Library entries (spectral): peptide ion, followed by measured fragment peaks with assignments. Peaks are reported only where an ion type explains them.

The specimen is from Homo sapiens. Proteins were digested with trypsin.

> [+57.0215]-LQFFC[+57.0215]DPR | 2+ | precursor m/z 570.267
[271.1739 102] a2
[272.1689 999] y2
[276.1325 36] internal QF
[299.1690 322] b2
[369.1845 53] y3-H2O
[387.1930 43] y3
[418.2406 39] a3
[429.2185 40] b3-NH3
[446.2346 132] b3
[476.2100 34] y7-H2O++
[485.2192 45] y7++
[547.2298 125] y4
[593.3032 65] b4
[694.2944 351] y5
[841.3632 542] y6
[952.3945 135] y7-NH3
[969.4224 254] y7
Assignment confidence: 90%